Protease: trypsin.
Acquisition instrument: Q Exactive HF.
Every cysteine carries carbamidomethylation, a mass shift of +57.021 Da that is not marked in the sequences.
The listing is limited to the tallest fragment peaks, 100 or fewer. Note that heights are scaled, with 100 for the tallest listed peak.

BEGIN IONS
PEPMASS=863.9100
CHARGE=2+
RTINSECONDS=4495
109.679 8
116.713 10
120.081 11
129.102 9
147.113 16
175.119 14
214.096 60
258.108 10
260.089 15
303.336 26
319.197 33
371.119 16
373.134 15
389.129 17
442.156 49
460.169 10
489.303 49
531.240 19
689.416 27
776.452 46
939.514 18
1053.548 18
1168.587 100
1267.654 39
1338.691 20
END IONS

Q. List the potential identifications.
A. SN(deam)GEAVDNYSSLGLTAK, probability 0.95

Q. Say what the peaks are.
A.
1168.587 → y11
489.303 → y5
442.156 → b5-H2O
776.452 → y8
1267.654 → y12
319.197 → y3
689.416 → y7
1338.691 → y13
1053.548 → y10
939.514 → y9
389.129 → b4
371.119 → b4-H2O
147.113 → y1
260.089 → b3
373.134 → internal-N(deam)GEA
460.169 → b5
258.108 → internal-GEA
129.102 → y1-H2O

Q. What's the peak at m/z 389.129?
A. The peak at m/z 389.129 belongs to b4, i.e. the first 4 residues (SNGE), charge 1+.

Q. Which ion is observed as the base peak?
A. Ion y11 is the peak at m/z 1168.587: the last 11 residues (DNYSSLGLTAK), charge 1+.

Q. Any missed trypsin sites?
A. There are none.